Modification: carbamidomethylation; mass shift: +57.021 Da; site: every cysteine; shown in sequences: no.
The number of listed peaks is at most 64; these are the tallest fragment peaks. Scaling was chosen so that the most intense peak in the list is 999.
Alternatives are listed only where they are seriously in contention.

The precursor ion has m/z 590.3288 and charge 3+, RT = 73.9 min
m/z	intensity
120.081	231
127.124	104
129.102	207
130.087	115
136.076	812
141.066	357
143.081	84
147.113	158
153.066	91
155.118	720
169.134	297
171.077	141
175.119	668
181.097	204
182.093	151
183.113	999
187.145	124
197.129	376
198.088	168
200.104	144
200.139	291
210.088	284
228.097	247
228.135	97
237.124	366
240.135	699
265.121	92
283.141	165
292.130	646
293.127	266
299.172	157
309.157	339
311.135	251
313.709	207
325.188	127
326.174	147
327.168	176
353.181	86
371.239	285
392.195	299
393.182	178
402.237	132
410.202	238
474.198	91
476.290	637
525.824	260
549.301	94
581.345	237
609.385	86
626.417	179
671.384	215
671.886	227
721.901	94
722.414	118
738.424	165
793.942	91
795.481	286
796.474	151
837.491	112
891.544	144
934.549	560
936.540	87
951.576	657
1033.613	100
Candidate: (+26.02)-VGGSTYQVPVEVRPVR (highly likely, 90%)
Modifications: an acetaldehyde adduct on the N-terminus; Matched intensity: 69%; Bonds covered: 9 of 15; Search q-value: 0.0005; Source protein: Small ribosomal subunit protein uS7 (rpsG, B4EYV8); Neutral mass: 1767.965 Da; Order not fixed by the main ion series: V1-G2, Y6-Q7, P9-E11, V12-R13, P14-V15
Fragment annotation:
mz,ion
175.119,y1
371.239,y3
626.417,y5
313.709,y5(2+)
951.576,y8
476.290,y8(2+)
525.824,y9(2+)
671.384,y11(2+)
721.901,y12(2+)
793.942,y14(2+)
183.113,b2
240.135,b3
327.168,b4
609.385,y5-NH3
738.424,y6-NH3
837.491,y7-NH3
934.549,y8-NH3
1033.613,y9-NH3
581.345,y10-NH3(2+)
309.157,b4-H2O
410.202,b5-H2O
155.118,a2
299.172,a4
169.134,internal VP-CO
197.129,internal VP
200.139,internal QV-CO
228.135,internal QV
237.124,internal TY-CO
265.121,internal TY
292.130,internal YQ
325.188,internal QVP
326.174,internal PVE
136.076,Y immonium
671.886,y11(2+) isotope

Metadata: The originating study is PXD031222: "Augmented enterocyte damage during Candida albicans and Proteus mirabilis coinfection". The study covers Candida albicans and Proteus mirabilis HI4320. Experimental condition: strain: HI4320; medium: KBM cell culture medium; treatment: none (unconditioned medium); time: 5 h. Peptides were generated by digestion with trypsin. Spectrometer: Q Exactive HF.